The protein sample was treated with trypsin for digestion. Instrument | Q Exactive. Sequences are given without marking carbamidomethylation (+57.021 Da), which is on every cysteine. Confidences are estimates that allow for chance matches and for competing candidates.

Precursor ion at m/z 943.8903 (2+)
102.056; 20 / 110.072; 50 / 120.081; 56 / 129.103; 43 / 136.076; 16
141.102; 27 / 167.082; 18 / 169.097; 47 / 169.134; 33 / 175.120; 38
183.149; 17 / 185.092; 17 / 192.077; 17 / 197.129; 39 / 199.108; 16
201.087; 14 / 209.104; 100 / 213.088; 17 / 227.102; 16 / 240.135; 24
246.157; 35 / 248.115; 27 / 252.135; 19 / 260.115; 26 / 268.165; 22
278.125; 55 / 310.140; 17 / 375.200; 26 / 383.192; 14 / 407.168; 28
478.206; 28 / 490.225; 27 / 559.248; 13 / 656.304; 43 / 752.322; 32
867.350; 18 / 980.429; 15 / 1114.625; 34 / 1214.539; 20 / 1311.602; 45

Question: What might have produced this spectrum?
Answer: AHS[+79.9663]EAPPHIDFDDEAR (prob. 0.99)

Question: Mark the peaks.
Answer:
- 175.12: y1
- 246.16: y2
- 375.20: y3
- 490.23: y4
- 752.32: y6
- 867.35: y7
- 980.43: y8
- 559.25: y9++
- 1214.54: y10
- 1311.60: y11
- 656.30: y11++
- 209.10: b2
- 278.13: b3-H3PO4
- 407.17: b4-H3PO4
- 478.21: b5-H3PO4
- 141.10: internal-AP-CO
- 169.10: internal-AP
- 201.09: internal-EA
- 102.06: Imm-E
- 110.07: Imm-H
- 120.08: Imm-F

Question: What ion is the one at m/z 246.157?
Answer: The peak at m/z 246.157 is assigned to y2, which represents the last 2 residues (AR), charge 1+.